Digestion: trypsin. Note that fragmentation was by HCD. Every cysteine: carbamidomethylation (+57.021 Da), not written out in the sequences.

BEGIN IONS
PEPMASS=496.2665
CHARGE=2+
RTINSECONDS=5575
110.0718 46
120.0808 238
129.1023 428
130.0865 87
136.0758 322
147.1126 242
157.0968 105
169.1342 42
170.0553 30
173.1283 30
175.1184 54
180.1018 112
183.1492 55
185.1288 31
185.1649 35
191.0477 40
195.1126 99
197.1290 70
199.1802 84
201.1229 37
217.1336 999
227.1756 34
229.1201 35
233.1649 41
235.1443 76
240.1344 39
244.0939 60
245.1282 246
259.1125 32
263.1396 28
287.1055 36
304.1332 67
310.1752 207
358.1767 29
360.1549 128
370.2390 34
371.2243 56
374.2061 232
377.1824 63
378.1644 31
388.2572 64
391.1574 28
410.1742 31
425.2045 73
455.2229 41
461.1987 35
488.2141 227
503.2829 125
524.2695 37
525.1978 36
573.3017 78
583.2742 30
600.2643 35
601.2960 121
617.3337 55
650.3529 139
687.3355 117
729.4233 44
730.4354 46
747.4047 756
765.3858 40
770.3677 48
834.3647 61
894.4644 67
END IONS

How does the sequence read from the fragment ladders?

The precursor is at m/z 496.2665, its charge is 2+, and its neutral mass is 990.518 Da.

From the C-terminus, the y series, with water plus one proton (19.018) as its origin:
y1 147.1126: +128.0948 = K
y3 388.2572: +241.1446 = perhaps L/I + Q (order unknown)
y4 503.2829: +115.0257 = D
y5 650.3529: +147.0700 = F
y6 747.4047: +97.0518 = P
y7 894.4644: +147.0597 = F
MH+ - last y ion: 97.06 = P

What the steps support is PFPFD(241.1446 Da)K; they leave the rest open.

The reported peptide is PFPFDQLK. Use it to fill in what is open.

QL accounts for the 241.1446 gap (calc. 241.143).
Peptide mass: 990.517 Da (calculated).

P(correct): 99%
Fragment matches: 217.1336 -> a2, 747.4047 -> y6, 129.1023 -> y1-18, 245.1282 -> b2, 147.1126 -> y1, 120.0808 -> Imm-F, 374.2061 -> y6(2+), 488.2141 -> int PFDQ, 650.3529 -> y5, 360.1549 -> int PFD, 503.2829 -> y4, 601.2960 -> int PFDQL, 130.0865 -> y1-17, 894.4644 -> y7, 388.2572 -> y3, 244.0939 -> int DQ, 371.2243 -> y3-17